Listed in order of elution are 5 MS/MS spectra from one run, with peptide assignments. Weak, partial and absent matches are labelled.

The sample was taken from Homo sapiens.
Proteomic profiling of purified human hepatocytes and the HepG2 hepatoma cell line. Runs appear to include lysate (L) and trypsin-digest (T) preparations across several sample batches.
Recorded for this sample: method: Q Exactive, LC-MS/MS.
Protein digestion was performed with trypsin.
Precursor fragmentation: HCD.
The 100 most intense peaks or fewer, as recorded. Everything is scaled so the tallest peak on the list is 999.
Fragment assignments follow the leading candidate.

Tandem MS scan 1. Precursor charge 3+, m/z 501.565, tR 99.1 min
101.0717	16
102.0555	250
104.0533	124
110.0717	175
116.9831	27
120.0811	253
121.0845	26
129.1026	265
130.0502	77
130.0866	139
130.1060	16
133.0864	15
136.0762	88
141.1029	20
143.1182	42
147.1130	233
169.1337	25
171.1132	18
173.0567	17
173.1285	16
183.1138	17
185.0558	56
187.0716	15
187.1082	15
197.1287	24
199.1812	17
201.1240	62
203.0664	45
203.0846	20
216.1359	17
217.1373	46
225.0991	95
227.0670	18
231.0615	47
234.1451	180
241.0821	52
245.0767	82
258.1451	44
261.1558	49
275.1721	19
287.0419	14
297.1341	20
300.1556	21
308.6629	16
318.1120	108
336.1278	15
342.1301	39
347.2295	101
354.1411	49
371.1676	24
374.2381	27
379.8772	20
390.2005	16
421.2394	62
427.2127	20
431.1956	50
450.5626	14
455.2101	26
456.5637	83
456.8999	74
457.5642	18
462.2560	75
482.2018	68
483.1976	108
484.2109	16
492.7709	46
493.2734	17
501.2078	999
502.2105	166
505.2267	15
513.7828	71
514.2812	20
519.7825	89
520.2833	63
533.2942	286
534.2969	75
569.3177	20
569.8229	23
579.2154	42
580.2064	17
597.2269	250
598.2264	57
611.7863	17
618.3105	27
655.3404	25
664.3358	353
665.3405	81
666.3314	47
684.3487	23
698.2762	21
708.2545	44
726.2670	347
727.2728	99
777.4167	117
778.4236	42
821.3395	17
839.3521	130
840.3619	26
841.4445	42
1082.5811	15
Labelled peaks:
147.1130  y(1) +K
234.1451  y(2) +S
347.2295  y(3) +I
462.2560  y(4) +D
533.2942  y(5) +A
664.3358  y(6) +M
777.4167  y(7) +L
225.0991  b(2) +HS
354.1411  b(3) +E
482.2018  b(4) +Q
597.2269  b(5) +D
726.2670  b(6) +E
839.3521  b(7) +L
129.1026  y(1)-H2O
130.0866  y(1)-NH3
216.1359  y(2)-H2O
258.1451  y(5)-H2O²⁺
336.1278  b(3)-H2O
579.2154  b(5)-H2O
580.2064  b(5)-NH3
708.2545  b(6)-H2O
821.3395  b(7)-H2O
698.2762  a(6)
173.1285  int. IS-CO
183.1138  int. IS-H2O
187.0716  int. AD
201.1240  int. IS
203.0846  int. MA
227.0670  int. DE-H2O
245.0767  int. DE
300.1556  int. ADI
318.1120  int. MAD
431.1956  int. LMAD
101.0717  imm Q
102.0555  imm E
104.0533  imm M
110.0717  imm H
130.1060  y(1)-H2O isotope
534.2969  y(5) isotope
598.2264  b(5) isotope
665.3405  y(6) isotope
727.2728  b(6) isotope
778.4236  y(7) isotope
840.3619  b(7) isotope
Call: HSEQDELMADISK (confidence 0.80); HSEQN(+0.98)ELMADISK (confidence 0.10)

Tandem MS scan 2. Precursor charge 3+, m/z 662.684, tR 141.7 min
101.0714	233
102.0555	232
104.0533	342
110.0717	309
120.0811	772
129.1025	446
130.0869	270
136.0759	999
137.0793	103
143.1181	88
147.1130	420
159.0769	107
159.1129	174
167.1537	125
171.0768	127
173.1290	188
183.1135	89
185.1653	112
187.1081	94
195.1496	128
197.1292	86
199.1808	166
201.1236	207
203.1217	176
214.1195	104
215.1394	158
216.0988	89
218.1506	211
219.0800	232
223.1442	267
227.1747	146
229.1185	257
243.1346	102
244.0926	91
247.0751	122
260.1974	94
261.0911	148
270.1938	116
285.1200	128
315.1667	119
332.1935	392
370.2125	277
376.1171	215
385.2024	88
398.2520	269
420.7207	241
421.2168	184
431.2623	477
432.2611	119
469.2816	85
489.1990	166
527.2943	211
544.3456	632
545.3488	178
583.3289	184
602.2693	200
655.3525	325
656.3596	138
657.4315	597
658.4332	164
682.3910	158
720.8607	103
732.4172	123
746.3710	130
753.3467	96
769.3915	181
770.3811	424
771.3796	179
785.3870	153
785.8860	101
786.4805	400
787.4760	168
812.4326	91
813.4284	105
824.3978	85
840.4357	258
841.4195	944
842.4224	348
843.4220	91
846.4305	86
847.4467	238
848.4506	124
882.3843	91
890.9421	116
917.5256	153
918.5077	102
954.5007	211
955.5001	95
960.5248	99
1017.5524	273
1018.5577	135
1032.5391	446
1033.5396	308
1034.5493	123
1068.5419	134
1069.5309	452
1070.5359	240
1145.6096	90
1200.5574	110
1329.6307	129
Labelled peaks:
147.1130  y(1) +K
218.1506  y(2) +A
332.1935  y(3) +N
431.2623  y(4) +V
544.3456  y(5) +I
657.4315  y(6) +I
786.4805  y(7) +E
917.5256  y(8) +M
1032.5391  y(9) +D
270.1938  b(2) +RL
398.2520  b(3) +Q
527.2943  b(4) +E
655.3525  b(5) +Q
770.3811  b(6) +N(+0.98)
841.4195  b(7) +A
421.2168  b(7)²⁺
954.5007  b(8) +I
1069.5309  b(9) +D
1200.5574  b(10) +M
1329.6307  b(11) +E
129.1025  y(1)-H2O
130.0869  y(1)-NH3
201.1236  y(2)-NH3
315.1667  y(3)-NH3
753.3467  b(6)-NH3
824.3978  b(7)-NH3
769.3915  b(13)-H2O²⁺
813.4284  a(7)
199.1808  int. II-CO
214.1195  int. VN
215.1394  int. EI-CO
216.0988  int. QN(+0.98)-CO
219.0800  int. DM-CO
227.1747  int. II
229.1185  int. ID
243.1346  int. EI
244.0926  int. QN(+0.98)
247.0751  int. DM
261.0911  int. ME
376.1171  int. DME
489.1990  int. IDME
101.0714  imm Q
102.0555  imm E
104.0533  imm M
545.3488  y(5) isotope
656.3596  b(5) isotope
658.4332  y(6) isotope
771.3796  b(6) isotope
842.4224  b(7) isotope
843.4220  b(7) 2nd isotope
955.5001  b(8) isotope
1033.5396  y(9) isotope
1034.5493  y(9) 2nd isotope
1070.5359  b(9) isotope
Call: RLQEQN(+0.98)AIDMEIIVNAK (confidence 0.95)

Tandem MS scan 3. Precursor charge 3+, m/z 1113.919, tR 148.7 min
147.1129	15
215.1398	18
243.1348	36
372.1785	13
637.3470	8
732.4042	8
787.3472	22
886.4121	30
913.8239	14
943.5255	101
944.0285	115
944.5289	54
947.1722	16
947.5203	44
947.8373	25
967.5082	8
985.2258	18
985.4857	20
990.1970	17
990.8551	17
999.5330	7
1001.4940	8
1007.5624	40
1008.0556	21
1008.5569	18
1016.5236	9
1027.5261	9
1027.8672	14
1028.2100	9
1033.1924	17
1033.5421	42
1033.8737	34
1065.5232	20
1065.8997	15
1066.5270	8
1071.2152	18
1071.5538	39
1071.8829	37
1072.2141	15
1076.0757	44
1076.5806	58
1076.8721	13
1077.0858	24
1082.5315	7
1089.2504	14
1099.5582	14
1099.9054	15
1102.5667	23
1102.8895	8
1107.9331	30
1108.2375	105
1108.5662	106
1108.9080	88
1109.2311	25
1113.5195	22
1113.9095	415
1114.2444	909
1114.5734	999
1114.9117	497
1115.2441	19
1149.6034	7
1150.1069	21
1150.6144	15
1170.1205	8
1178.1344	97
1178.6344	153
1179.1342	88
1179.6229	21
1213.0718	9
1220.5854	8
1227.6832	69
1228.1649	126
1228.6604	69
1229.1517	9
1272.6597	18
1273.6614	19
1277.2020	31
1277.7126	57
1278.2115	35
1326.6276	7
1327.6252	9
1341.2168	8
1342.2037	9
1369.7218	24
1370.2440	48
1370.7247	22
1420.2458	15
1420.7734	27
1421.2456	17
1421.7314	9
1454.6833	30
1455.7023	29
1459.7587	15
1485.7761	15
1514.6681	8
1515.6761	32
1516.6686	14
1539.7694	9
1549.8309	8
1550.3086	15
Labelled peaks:
147.1129  y(1) +K
943.5255  y(17)²⁺
1007.5624  y(18)²⁺ +Q
1076.0757  y(19)²⁺ +H
1149.6034  y(20)²⁺ +F
1178.1344  y(21)²⁺ +G
1227.6832  y(22)²⁺ +V
1277.2020  y(23)²⁺ +V
1341.2168  y(24)²⁺ +Q
1369.7218  y(25)²⁺ +G
1420.2458  y(26)²⁺ +T
990.1970  y(27)³⁺ +E
243.1348  b(2) +LE
372.1785  b(3) +E
787.3472  b(7)
886.4121  b(8) +V
985.4857  b(9) +V
1326.6276  b(12) +GFH
1454.6833  b(13) +Q
215.1398  a(2)
1107.9331  parent-H2O³⁺
1108.2375  parent-NH3³⁺
1113.9095  parent³⁺
944.0285  y(17)²⁺ isotope
944.5289  y(17)²⁺ 2nd isotope
1008.0556  y(18)²⁺ isotope
1008.5569  y(18)²⁺ 2nd isotope
1076.5806  y(19)²⁺ isotope
1077.0858  y(19)²⁺ 2nd isotope
1108.5662  parent-NH3³⁺ isotope
1108.9080  parent-NH3³⁺ 2nd isotope
1114.2444  parent³⁺ isotope
1114.5734  parent³⁺ 2nd isotope
1114.9117  parent³⁺ 3rd isotope
1178.6344  y(21)²⁺ isotope
1179.1342  y(21)²⁺ 2nd isotope
1277.7126  y(23)²⁺ isotope
1278.2115  y(23)²⁺ 2nd isotope
1327.6252  b(12) isotope
Call: LEEETGQVVGFHQPGSIRLATTPVRVDEFK (confidence 0.99)

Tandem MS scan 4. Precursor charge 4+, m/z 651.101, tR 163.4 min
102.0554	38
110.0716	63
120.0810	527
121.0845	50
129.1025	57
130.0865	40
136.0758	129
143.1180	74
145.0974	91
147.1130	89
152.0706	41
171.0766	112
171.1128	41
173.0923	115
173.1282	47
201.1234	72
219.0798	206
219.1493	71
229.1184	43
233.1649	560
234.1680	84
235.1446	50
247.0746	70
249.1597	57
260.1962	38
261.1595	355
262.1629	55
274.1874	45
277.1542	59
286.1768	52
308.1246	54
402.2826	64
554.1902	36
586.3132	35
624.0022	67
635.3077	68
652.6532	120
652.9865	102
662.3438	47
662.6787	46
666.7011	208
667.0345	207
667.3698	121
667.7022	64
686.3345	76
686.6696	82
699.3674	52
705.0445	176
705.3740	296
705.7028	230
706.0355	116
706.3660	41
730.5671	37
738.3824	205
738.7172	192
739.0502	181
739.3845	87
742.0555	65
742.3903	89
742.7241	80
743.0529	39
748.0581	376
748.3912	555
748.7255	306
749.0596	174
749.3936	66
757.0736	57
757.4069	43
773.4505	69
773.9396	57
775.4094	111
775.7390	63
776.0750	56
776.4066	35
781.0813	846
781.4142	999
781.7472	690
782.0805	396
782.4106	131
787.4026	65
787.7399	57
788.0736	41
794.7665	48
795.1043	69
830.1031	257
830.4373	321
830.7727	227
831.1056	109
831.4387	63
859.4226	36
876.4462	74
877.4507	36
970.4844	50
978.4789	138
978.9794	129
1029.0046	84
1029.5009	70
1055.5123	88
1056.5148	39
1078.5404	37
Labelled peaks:
147.1130  y(1) +K
402.2826  y(3) +VR
773.4505  y(12)²⁺
666.7011  y(16)³⁺
705.0445  y(17)³⁺ +D
748.0581  y(18)³⁺ +E
781.0813  y(19)³⁺ +V
830.1031  y(20)³⁺ +F
261.1595  b(2) +LF
129.1025  y(1)-H2O
130.0865  y(1)-NH3
233.1649  a(2)
173.1282  int. SI-CO
201.1234  int. SI
229.1184  int. VE
102.0554  imm E
110.0716  imm H
120.0810  imm F
121.0845  imm F isotope
234.1680  a(2) isotope
262.1629  b(2) isotope
667.0345  y(16)³⁺ isotope
667.3698  y(16)³⁺ 2nd isotope
667.7022  y(16)³⁺ 3rd isotope
705.3740  y(17)³⁺ isotope
705.7028  y(17)³⁺ 2nd isotope
706.0355  y(17)³⁺ 3rd isotope
748.3912  y(18)³⁺ isotope
748.7255  y(18)³⁺ 2nd isotope
749.0596  y(18)³⁺ 3rd isotope
781.4142  y(19)³⁺ isotope
781.7472  y(19)³⁺ 2nd isotope
782.0805  y(19)³⁺ 3rd isotope
830.4373  y(20)³⁺ isotope
830.7727  y(20)³⁺ 2nd isotope
831.1056  y(20)³⁺ 3rd isotope
Call: LFVEDSIHDEFVRRVVEEVRK (confidence 0.99)

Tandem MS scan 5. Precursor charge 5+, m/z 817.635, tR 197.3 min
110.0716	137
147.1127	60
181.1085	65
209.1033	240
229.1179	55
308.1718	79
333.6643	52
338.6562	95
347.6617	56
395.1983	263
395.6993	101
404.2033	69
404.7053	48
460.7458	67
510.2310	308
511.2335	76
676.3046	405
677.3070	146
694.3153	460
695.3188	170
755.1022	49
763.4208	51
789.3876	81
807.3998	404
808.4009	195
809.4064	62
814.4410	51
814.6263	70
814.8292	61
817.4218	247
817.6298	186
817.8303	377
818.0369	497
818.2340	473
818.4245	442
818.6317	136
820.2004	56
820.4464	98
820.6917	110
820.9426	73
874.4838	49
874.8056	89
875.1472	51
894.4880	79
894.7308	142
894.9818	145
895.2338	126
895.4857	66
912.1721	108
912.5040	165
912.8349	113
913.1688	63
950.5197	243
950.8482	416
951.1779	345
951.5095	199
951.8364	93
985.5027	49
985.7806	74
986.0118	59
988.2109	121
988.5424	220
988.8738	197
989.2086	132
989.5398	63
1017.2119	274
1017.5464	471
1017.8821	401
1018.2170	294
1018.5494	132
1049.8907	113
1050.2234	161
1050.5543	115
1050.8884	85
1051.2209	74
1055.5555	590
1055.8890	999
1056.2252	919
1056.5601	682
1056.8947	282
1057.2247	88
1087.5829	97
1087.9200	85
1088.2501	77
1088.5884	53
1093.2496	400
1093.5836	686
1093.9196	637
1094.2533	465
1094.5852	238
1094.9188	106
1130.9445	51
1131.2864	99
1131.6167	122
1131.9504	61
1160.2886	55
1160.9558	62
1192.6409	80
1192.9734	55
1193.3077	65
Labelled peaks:
147.1127  y(1) +K
755.1022  y(19)³⁺
874.4838  y(22)³⁺ +NED
912.1721  y(23)³⁺ +L
950.5197  y(24)³⁺ +D
988.2109  y(25)³⁺ +L
1017.2119  y(26)³⁺ +S
1055.5555  y(27)³⁺ +D
1093.2496  y(28)³⁺ +L
1130.9445  y(29)³⁺ +I
209.1033  b(2) +HA
308.1718  b(3) +V
395.1983  b(4) +S
510.2310  b(5) +D
694.3153  b(7) +PS
347.6617  b(7)²⁺
807.3998  b(8) +I
404.2033  b(8)²⁺
460.7458  b(9)²⁺ +L
789.3876  b(15)²⁺
676.3046  b(7)-H2O
338.6562  b(7)-H2O²⁺
181.1085  a(2)
817.6298  parent⁵⁺
229.1179  int. LD
110.0716  imm H
404.7053  b(8)²⁺ isotope
511.2335  b(5) isotope
677.3070  b(7)-H2O isotope
695.3188  b(7) isotope
808.4009  b(8) isotope
809.4064  b(8) 2nd isotope
817.8303  parent⁵⁺ isotope
818.0369  parent⁵⁺ 2nd isotope
818.2340  parent⁵⁺ 3rd isotope
912.5040  y(23)³⁺ isotope
912.8349  y(23)³⁺ 2nd isotope
913.1688  y(23)³⁺ 3rd isotope
950.8482  y(24)³⁺ isotope
951.1779  y(24)³⁺ 2nd isotope
951.5095  y(24)³⁺ 3rd isotope
988.5424  y(25)³⁺ isotope
988.8738  y(25)³⁺ 2nd isotope
989.2086  y(25)³⁺ 3rd isotope
1017.5464  y(26)³⁺ isotope
1017.8821  y(26)³⁺ 2nd isotope
1018.2170  y(26)³⁺ 3rd isotope
1055.8890  y(27)³⁺ isotope
1056.2252  y(27)³⁺ 2nd isotope
1056.5601  y(27)³⁺ 3rd isotope
1093.5836  y(28)³⁺ isotope
1093.9196  y(28)³⁺ 2nd isotope
1094.2533  y(28)³⁺ 3rd isotope
1131.2864  y(29)³⁺ isotope
1131.6167  y(29)³⁺ 2nd isotope
1131.9504  y(29)³⁺ 3rd isotope
Call: HAVSDPSILDSLDLNEDEREVLINNINRRLTPQAVK (confidence 0.90)